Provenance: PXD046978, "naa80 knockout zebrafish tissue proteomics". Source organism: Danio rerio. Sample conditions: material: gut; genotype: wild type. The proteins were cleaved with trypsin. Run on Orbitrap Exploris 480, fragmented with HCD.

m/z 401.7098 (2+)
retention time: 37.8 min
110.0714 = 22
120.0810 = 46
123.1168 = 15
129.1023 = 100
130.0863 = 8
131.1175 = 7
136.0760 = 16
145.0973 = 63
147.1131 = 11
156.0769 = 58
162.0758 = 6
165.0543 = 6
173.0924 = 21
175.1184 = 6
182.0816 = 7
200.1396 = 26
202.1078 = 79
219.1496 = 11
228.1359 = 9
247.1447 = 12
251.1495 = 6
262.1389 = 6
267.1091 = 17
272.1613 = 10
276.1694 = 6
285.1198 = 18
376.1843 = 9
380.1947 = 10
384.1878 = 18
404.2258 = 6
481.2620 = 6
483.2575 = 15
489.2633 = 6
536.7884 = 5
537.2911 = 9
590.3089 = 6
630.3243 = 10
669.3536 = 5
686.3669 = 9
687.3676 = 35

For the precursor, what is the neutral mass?
801.405 Da = 2 × (m/z − 1.00728).

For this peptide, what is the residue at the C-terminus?
H = histidine.

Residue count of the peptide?
7 residues long.

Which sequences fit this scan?
TAFVVEH (confident, 99%)

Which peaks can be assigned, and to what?
145.0973 a2, 156.0769 y1, 120.0810 imm. F, 110.0714 imm. H, 173.0924 b2, 285.1198 y2, 384.1878 y3, 267.1091 y2-H2O, 483.2575 y4, 630.3243 y5

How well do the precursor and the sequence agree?
From the calculated m/z, 401.7083, an error of +3.7 ppm follows.